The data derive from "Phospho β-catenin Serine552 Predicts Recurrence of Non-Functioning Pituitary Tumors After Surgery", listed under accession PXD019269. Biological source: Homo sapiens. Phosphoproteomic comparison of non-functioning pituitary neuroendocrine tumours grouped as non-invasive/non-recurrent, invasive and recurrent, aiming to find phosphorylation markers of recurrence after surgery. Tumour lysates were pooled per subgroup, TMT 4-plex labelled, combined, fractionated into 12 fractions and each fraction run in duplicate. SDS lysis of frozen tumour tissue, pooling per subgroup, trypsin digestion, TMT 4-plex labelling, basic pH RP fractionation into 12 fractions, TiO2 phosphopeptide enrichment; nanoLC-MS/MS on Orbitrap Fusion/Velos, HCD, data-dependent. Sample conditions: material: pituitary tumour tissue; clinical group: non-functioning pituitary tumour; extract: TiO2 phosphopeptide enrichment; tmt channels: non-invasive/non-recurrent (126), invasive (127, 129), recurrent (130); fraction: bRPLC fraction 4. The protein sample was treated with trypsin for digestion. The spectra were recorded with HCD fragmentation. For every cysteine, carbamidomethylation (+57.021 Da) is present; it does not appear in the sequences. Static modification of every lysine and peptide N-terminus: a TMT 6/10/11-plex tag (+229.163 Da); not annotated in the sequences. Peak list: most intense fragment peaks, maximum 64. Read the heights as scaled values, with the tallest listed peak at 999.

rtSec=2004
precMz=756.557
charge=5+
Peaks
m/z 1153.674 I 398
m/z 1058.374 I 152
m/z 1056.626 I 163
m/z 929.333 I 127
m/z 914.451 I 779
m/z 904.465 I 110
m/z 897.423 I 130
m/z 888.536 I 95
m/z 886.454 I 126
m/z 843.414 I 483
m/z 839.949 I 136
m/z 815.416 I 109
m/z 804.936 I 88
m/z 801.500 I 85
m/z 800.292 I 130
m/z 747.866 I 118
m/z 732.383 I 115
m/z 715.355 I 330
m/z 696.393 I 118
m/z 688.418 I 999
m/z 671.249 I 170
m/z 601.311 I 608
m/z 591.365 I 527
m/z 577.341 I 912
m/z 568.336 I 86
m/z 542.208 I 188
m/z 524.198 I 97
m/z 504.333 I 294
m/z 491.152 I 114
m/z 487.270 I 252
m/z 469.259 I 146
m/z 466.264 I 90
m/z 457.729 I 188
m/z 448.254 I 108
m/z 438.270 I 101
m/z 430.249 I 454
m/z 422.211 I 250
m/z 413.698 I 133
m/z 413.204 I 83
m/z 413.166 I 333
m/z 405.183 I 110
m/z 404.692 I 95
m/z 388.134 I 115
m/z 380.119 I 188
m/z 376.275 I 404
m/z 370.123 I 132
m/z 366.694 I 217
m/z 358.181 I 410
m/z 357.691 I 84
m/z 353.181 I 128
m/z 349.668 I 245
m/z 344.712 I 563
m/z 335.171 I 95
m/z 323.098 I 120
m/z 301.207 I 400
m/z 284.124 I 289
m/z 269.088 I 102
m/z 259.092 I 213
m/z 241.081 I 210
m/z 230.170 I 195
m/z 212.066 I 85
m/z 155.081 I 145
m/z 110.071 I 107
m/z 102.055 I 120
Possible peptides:
1. AEGNNQAPGEEEEEEEEATN(deam)THPPASLPSQK, probability 0.95
Monoisotopic mass: 3777.7495 Da | Matched intensity: 76% | From protein: Chromogranin-A (CHGA, P10645) | Residues: 163-193 | Taxon: Homo sapiens | Neutral mass: 3777.749 Da | Order not shown by the fragments: P8-E16, A18-N20, T21-H22, P24-A25
Ion assignments:
- 376.275: y1
- 504.333: y2
- 591.365: y3
- 688.418: y4
- 344.712: y4^2
- 801.500: y5
- 888.536: y6
- 1056.626: y8
- 1153.674: y9
- 577.341: y9^2
- 696.393: y11^2
- 839.949: y14^2
- 904.465: y15^2
- 301.207: b1
- 430.249: b2
- 487.270: b3
- 601.311: b4
- 715.355: b5
- 843.414: b6
- 914.451: b7
- 568.336: y9-18^2
- 469.259: b3-18
- 897.423: b7-17
- 815.416: a6
- 886.454: a7
- 155.081: internal PG
- 241.081: internal EE-18
- 259.092: internal EE
- 284.124: internal PGE
- 353.181: internal PPAS
- 370.123: internal EEE-18
- 388.134: internal EEE
- 413.166: internal PGEE
- 466.264: internal PPASL
- 542.208: internal PGEEE
- 671.249: internal PGEEEE
- 102.055: imm E
- 110.071: imm H
- 230.170: cleaved tag